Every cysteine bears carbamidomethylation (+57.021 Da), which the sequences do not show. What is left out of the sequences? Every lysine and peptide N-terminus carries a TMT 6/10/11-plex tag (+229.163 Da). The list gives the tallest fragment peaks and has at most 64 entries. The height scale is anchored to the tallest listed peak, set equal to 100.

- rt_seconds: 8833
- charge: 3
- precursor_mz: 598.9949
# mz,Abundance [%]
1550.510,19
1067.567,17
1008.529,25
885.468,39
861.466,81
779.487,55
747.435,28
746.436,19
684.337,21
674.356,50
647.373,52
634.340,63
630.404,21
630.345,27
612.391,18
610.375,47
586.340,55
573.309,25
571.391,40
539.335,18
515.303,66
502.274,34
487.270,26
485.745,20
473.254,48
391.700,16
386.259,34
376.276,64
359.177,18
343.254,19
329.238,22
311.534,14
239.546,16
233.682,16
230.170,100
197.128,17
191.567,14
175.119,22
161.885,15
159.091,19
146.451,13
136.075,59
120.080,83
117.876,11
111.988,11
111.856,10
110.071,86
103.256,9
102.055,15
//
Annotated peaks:
Imm-F	120.080
y1	175.119
tag ion	230.170
b1	329.238
y4	502.274
y5	573.309
b4-NH3	630.345
b4	647.373
y6	674.356
b5	746.436
b6	861.466
b7	1008.529
Hits: {"VNFGVDFLTAVNNR": "99%"}
Formula: C78[13C]4H128N21[15N]O23
Monoisotopic mass: 1793.9627 Da
Error: +0.1 ppm
Cleavages seen: 9 of 13

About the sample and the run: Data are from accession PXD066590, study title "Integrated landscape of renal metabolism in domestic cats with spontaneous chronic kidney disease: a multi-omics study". The sample material stems from Felis catus. The sample: material: kidney medulla. Protease for the digest: trypsin. The experiment used Orbitrap Fusion Lumos as its mass spectrometer.